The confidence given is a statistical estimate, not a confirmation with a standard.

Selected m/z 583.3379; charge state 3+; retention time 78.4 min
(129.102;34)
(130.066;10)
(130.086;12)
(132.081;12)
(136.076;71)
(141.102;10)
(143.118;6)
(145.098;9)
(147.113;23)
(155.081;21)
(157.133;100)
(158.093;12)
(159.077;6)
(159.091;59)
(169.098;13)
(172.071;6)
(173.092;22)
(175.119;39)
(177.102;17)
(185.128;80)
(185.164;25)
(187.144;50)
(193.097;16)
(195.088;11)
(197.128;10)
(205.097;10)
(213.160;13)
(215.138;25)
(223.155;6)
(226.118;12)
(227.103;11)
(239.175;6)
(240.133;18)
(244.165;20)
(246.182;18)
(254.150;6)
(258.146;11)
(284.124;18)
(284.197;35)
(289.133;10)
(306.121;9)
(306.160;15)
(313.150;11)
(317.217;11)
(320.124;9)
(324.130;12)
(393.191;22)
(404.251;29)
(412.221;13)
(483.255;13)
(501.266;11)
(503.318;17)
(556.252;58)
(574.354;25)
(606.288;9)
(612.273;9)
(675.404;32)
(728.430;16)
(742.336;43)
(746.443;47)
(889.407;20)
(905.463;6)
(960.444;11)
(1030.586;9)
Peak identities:
| m/z | ion |
|---|---|
| 147.113 | y1 |
| 246.182 | y2 |
| 317.217 | y3 |
| 404.251 | y4 |
| 503.318 | y5 |
| 574.354 | y6 |
| 675.404 | y7 |
| 746.443 | y8 |
| 1030.586 | y11 |
| 185.128 | b2 |
| 284.197 | b3 |
| 129.102 | y1-H2O |
| 130.086 | y1-NH3 |
| 728.430 | y8-H2O |
| 157.133 | a2 |
| 240.133 | int(AVS-H2O) |
| 258.146 | int(AVS) |
| 136.076 | immonium Y |
Best candidate: AIVLTGYGNIATAVSAVK [99%]
Chemical formula: C79H134N20O24
Calculated monoisotopic mass: 1746.9880 Da
Intensity explained: 44%
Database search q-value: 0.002
Precursor neutral mass: 1746.992 Da

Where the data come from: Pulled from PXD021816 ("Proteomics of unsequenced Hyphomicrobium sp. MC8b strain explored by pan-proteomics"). Sample source (organism): Hyphomicrobium sp. MC8b. Cell pellets lysed in LDS buffer with bead beating; short SDS-PAGE, single gel band in-gel trypsin digestion; nanoLC C18 90-min gradient on Q Exactive HF, Top20 data-dependent HCD, label-free quantification. Recorded for this sample: strain: MC8b; material: cells; medium: mineral minimal medium; time: exponential phase; genome: PRJEB40967. Protein digestion was performed with trypsin. Note that the instrument was Q Exactive HF.